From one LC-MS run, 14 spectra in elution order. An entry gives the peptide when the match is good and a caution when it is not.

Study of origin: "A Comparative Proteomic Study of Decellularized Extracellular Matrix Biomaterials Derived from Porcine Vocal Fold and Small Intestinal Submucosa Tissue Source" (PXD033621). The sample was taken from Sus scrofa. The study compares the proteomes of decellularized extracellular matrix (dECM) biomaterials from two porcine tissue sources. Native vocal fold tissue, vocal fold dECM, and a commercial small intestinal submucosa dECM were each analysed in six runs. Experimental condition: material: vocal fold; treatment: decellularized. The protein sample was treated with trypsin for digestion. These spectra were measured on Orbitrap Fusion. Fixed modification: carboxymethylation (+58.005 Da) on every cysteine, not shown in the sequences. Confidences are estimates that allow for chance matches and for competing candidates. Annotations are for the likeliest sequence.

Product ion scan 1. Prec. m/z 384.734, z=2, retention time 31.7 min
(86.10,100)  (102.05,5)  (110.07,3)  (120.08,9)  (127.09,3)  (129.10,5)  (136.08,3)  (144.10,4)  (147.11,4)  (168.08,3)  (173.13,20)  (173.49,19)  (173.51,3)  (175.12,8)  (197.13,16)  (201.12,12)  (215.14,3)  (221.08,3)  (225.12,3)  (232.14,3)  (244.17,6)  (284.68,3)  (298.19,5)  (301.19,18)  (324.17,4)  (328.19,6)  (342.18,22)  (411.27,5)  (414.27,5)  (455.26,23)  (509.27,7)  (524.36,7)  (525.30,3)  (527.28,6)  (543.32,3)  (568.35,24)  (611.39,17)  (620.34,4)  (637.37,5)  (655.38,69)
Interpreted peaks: none
Best match: not identified

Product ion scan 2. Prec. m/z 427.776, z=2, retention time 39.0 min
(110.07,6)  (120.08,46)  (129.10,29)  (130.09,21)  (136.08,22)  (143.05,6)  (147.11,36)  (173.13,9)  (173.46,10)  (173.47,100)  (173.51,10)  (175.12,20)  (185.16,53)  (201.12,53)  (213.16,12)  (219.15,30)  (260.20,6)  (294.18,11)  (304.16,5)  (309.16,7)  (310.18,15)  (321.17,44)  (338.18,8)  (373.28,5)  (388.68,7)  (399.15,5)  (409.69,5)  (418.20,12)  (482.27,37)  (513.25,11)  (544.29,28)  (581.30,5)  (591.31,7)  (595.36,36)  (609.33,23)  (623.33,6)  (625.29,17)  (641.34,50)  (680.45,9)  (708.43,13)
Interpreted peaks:
147.11	y1
260.20	y2
373.28	y3
482.27	b4
595.36	b5
708.43	b6
129.10	y1-H2O
130.09	y1-NH3
680.45	a6
Best match: RLPDLIK
ID confidence: 0.25
Not ruled out: something unlisted (confidence 0.75)

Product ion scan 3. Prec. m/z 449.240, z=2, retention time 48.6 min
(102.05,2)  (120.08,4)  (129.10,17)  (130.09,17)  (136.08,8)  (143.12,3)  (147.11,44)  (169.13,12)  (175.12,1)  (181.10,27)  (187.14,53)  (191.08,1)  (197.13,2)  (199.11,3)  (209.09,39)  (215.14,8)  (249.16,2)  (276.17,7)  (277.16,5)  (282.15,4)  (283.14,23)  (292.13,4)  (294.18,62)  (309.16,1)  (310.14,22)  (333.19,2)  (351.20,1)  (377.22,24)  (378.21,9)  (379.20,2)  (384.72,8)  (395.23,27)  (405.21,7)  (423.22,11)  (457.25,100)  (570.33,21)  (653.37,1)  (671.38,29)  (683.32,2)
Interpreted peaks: none
Best match: no confident match

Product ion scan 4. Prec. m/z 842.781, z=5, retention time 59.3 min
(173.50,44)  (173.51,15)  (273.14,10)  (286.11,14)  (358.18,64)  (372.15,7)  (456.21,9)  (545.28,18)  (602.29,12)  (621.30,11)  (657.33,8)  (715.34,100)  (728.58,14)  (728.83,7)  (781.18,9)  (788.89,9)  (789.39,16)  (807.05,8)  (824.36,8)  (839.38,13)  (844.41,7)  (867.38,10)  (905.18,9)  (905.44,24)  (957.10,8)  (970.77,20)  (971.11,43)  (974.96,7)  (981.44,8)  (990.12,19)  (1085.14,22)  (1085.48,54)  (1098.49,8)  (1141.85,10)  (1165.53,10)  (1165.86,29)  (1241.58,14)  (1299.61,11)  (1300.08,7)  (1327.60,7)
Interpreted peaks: none
Best match: unassigned

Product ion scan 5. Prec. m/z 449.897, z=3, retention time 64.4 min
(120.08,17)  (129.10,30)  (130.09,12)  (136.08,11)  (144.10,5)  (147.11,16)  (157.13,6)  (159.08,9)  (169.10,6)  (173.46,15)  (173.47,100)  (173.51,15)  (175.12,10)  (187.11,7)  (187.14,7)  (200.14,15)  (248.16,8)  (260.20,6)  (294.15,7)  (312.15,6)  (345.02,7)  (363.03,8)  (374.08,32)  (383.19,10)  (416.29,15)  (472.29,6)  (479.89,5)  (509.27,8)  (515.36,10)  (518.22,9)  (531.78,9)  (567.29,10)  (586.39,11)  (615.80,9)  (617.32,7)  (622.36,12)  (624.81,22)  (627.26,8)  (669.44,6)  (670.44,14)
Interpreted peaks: none
Best match: no reliable match

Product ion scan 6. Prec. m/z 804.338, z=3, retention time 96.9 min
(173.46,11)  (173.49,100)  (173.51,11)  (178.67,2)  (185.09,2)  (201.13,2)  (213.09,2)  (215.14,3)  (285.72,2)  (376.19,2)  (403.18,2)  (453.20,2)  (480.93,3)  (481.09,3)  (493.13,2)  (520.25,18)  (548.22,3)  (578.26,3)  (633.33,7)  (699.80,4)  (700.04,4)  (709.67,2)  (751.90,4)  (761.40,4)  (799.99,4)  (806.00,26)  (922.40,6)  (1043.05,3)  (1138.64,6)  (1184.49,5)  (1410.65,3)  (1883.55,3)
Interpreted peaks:
376.19	y3
520.25	y5
633.33	y6
761.40	y7
922.40	y8
453.20	y8-NH3++
493.13	b4-H2O
Best match: EGYCFTEVLQNM(ox)CQIGSSNR
ID confidence: 0.90

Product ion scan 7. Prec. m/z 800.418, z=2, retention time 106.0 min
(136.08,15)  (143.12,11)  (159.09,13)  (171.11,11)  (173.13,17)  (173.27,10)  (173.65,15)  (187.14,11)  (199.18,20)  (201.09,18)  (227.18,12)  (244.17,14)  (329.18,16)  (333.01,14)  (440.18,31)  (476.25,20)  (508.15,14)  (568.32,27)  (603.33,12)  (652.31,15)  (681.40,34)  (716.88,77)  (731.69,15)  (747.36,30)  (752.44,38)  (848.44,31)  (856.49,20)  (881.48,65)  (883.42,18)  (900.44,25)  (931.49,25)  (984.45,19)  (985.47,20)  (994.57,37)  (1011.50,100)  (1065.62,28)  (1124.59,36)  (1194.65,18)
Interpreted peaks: none
Best match: none found

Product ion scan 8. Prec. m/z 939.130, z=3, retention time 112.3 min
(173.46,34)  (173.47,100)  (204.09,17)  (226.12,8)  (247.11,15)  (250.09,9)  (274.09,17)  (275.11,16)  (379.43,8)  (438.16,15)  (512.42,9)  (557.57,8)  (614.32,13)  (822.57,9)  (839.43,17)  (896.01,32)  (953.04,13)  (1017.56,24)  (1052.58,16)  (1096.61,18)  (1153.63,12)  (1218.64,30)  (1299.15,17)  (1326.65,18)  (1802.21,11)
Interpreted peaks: none
Best match: unknown

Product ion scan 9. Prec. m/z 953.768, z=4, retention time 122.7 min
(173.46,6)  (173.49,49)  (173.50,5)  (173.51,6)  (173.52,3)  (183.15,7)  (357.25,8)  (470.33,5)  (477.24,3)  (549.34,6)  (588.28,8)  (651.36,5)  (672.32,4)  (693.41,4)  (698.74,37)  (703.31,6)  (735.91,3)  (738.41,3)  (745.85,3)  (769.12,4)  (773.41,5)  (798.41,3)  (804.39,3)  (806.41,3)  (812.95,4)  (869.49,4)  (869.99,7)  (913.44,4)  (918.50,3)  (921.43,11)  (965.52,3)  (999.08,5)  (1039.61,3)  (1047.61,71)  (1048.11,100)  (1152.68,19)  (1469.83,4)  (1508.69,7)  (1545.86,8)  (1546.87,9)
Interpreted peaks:
357.25	y3
470.33	y4
999.08	y18++
1047.61	y19++
698.74	y19+++
1152.68	y21++
806.41	b8
921.43	b9
549.34	internal PPLQI
588.28	internal PFGTGQ
1048.11	y19++ isotope
Best match: LSSSFGNLDPFGTGQPLPPLQIPQQTAQHSVVLPLK
ID confidence: 0.60
Not ruled out: something unlisted (confidence 0.40)

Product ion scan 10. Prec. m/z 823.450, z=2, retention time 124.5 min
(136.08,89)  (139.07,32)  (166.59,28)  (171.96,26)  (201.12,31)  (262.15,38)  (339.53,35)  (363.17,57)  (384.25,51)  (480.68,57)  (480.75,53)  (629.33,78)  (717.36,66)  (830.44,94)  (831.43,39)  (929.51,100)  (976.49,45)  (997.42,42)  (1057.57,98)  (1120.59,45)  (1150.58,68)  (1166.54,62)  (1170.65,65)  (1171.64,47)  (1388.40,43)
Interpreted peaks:
717.36	y6
830.44	y7
929.51	y8
1057.57	y9
1170.65	y10
201.12	b2
363.17	internal SQF
Best match: ISQFLQVLEADLNR
ID confidence: 0.90

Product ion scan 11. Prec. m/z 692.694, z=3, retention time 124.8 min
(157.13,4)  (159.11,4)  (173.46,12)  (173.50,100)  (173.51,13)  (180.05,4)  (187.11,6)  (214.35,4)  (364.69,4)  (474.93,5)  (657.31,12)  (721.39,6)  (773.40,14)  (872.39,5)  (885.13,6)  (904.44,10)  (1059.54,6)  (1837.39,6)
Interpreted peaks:
773.40	y7
904.44	y8
187.11	b2
1059.54	b10
657.31	y12-NH3++
159.11	a2
Best match: SVIEGLFQQGLMGIETEPK
ID confidence: 0.60
Not ruled out: something unlisted (confidence 0.40)

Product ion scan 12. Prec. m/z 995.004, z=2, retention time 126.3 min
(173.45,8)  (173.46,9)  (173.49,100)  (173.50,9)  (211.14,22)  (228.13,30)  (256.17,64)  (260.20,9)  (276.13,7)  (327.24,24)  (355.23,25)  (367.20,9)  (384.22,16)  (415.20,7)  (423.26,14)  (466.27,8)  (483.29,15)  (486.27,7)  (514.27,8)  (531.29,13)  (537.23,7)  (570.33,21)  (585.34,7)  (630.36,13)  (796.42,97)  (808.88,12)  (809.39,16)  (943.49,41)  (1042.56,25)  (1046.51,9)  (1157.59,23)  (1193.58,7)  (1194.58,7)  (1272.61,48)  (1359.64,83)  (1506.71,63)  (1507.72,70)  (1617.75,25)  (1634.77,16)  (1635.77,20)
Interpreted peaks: none
Best match: unassigned

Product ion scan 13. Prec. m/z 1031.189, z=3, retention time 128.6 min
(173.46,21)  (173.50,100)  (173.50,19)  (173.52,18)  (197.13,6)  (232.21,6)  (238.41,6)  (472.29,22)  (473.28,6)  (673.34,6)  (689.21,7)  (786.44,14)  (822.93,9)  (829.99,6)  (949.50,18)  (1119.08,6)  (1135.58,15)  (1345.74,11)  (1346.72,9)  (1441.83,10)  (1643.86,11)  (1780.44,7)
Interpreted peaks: none
Best match: none found

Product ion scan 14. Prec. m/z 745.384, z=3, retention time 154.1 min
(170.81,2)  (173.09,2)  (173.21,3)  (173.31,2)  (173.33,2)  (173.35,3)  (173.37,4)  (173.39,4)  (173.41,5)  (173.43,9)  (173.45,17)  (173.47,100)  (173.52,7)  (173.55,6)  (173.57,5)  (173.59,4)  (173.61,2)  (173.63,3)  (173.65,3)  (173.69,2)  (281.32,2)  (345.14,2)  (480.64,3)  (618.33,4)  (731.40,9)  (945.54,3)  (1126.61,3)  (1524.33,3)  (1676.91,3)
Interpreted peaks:
618.33	y5
731.40	y6
945.54	y8
345.14	b4
1126.61	y10-H2O
Best match: TGDAISVMSEVAQTLLTQDVR
ID confidence: 0.60
Not ruled out: something unlisted (confidence 0.40)